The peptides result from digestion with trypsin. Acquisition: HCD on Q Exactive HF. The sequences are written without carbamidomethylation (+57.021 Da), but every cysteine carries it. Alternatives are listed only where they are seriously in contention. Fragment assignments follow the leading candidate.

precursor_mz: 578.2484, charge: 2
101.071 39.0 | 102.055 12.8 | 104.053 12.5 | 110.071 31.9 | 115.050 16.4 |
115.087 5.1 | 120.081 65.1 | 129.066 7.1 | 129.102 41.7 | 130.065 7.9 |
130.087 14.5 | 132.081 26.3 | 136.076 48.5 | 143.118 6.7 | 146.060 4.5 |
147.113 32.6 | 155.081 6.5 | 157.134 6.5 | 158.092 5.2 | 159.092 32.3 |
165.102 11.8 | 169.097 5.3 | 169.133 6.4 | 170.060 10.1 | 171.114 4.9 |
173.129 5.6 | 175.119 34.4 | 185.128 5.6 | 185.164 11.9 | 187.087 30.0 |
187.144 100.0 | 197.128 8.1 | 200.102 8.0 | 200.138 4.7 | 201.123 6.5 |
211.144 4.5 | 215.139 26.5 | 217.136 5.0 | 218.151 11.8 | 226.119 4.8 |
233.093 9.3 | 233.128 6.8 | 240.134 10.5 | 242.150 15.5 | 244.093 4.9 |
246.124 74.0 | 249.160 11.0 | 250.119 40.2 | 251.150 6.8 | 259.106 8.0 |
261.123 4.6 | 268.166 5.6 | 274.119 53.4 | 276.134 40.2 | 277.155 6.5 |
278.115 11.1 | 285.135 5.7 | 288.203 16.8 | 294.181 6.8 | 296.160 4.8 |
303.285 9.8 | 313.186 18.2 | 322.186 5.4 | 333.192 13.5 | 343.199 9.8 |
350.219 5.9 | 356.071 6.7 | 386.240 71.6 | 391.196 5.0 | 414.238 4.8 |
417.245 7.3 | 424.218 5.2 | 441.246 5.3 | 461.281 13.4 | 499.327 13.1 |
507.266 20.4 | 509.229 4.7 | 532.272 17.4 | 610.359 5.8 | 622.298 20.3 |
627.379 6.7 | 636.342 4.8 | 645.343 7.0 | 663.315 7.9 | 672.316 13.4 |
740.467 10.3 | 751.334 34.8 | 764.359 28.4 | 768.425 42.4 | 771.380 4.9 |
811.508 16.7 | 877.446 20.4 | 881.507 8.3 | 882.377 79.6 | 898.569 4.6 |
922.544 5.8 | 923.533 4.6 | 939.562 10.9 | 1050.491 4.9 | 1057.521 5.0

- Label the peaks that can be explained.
  882.377 is y7, 246.124 is a2, 120.081 is immonium F, 274.119 is b2, 751.334 is y6, 175.119 is y1, 159.092 is immonium W, 507.266 is y4, 622.298 is y5, 102.055 is immonium E, 104.053 is immonium M, 322.186 is y2, 158.092 is y1-NH3

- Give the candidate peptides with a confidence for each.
  SWMEDNAFR (confidence 99%)

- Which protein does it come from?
  Cytoplasmic polyadenylation element-binding protein 3 (CPEB3, Q8NE35), residues 316 to 324.

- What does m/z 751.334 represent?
  Assignment for m/z 751.334: y6, i.e. the last 6 residues (EDNAFR), charge 1+.

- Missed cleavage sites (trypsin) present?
  None.

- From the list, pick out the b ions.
  b2.